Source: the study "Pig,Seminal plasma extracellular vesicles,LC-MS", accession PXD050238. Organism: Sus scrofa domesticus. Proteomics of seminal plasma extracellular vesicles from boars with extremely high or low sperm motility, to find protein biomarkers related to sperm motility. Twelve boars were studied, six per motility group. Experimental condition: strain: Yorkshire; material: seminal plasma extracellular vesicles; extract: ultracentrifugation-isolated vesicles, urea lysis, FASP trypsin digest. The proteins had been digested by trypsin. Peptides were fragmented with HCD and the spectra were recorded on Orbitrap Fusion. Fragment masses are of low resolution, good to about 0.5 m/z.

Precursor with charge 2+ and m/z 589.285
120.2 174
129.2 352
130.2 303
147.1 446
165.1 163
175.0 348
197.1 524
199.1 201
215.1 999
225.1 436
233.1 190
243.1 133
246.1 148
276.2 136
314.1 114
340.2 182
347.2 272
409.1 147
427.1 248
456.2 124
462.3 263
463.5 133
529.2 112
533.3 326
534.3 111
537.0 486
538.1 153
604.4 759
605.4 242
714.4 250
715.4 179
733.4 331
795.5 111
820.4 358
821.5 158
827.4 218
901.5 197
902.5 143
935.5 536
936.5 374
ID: ELDSEAADSLK (prob. 99%)
Calculated mass: 1176.5510 Da
Explained intensity: 57%
Backbone bonds with an ion: 8 of 10
Neutral mass: 1176.555 Da
Order not fixed by the main ion series: E1-L2, S9-L10
Fragment ions: y1-H2O 129.2 | y1 147.1 | a2 215.1 | b2-H2O 225.1 | b2 243.1 | b3-H2O 340.2 | y3 347.2 | y4 462.3 | y5 533.3 | y5 isotope 534.3 | y6 604.4 | y6 isotope 605.4 | y7 733.4 | y8 820.4 | y8 isotope 821.5 | y9 935.5 | y9 isotope 936.5